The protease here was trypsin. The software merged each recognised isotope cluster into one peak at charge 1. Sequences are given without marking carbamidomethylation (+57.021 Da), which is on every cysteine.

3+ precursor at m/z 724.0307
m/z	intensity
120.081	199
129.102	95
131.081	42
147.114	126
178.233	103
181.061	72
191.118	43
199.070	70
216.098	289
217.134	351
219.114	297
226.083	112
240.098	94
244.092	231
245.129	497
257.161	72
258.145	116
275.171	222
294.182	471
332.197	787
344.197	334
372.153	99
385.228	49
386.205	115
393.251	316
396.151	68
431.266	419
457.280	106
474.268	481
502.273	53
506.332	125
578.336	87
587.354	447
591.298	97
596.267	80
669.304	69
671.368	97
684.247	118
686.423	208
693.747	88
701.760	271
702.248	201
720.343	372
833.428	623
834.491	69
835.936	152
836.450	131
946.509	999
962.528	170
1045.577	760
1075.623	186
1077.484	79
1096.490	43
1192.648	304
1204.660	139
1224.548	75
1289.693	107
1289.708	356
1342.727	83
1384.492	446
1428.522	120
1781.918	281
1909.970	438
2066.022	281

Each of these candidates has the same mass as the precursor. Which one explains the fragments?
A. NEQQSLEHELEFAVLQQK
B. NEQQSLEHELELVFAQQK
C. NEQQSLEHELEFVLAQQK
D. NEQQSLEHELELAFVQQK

Final answer: C, NEQQSLEHELEFVLAQQK.

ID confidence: 0.99
Peak labels:
147.114 → y1 +K
275.171 → y2 +Q
474.268 → y4 +AQ
587.354 → y5 +L
294.182 → y5²⁺
686.423 → y6 +V
962.528 → y8 +EF
1075.623 → y9 +L
1204.660 → y10 +E
671.368 → y11²⁺ +H
835.936 → y14²⁺ +SLE
244.092 → b2 +NE
372.153 → b3 +Q
669.304 → b11²⁺
129.102 → y1-H2O
257.161 → y2-H2O
258.145 → y2-NH3
386.205 → y3-NH3
1781.918 → y15-NH3
1909.970 → y16-NH3
226.083 → b2-H2O
596.267 → b10-NH3²⁺
216.098 → a2
396.151 → int. EHE
431.266 → int. FVLA
120.081 → imm F